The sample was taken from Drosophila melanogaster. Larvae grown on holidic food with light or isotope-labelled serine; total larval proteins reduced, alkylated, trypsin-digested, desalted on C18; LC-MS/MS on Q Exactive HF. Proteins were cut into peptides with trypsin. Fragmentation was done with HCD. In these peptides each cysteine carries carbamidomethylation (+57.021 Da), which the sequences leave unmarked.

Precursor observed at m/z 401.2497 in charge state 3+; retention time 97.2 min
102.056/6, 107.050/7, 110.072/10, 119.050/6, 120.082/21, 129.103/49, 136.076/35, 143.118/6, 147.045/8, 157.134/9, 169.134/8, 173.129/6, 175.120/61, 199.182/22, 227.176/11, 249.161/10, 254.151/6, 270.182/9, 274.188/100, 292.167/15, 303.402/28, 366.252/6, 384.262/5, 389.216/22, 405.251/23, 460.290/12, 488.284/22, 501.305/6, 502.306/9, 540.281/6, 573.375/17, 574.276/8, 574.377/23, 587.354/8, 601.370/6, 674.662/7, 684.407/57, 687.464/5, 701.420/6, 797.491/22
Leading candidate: IYKLPVVDVR
Estimated probability: 0.99
Alternative assignments: -
Modified residues: none; Formula: C57H96N14O14; Theoretical neutral mass: 1200.7230 Da; Precursor error: +3.5 ppm; Matched intensity: 56%; Protein match: Large ribosomal subunit protein uL23m (mRpL23, Q9W021); Position in protein: 59-68; Protein's organism: Drosophila melanogaster; Order taken from the database: I1-K3
Annotation:
- imm Y, 136.076
- y1, 175.120
- a2, 249.161
- y2, 274.188
- internal YK, 292.167
- y3, 389.216
- b3, 405.251
- y4, 488.284
- b4-17, 501.305
- internal YKLP, 502.306
- y5, 587.354
- parent(2+), 601.370
- y6, 684.407
- y7, 797.491